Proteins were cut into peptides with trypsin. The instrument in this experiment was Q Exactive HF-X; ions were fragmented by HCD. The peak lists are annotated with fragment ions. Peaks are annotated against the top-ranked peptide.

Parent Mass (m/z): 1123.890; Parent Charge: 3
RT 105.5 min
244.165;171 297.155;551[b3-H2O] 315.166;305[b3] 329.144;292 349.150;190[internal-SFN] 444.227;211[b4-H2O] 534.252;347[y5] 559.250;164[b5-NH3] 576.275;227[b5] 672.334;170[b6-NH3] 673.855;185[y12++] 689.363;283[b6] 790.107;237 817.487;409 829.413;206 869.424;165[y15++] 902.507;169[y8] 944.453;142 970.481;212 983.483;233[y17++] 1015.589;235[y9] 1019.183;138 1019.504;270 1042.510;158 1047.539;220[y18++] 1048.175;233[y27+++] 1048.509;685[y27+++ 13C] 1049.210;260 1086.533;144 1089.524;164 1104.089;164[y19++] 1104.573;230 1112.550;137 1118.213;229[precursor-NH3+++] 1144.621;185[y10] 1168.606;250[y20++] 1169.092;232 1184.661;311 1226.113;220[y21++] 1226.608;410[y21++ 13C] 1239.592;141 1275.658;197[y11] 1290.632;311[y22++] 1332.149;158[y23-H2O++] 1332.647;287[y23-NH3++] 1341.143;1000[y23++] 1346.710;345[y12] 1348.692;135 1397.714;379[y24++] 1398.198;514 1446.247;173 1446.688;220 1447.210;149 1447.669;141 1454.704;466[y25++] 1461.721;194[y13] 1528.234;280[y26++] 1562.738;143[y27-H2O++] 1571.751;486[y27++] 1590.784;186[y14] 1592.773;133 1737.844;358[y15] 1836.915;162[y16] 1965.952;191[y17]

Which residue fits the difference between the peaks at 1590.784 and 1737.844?
Spacing 147.060 -> phenylalanine (F), residue mass 147.068.

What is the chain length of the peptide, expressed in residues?
29 residues.

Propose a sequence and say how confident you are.
NLSFNITEDELKEVFEDAMEIRLVSQDGK (confidence 0.99)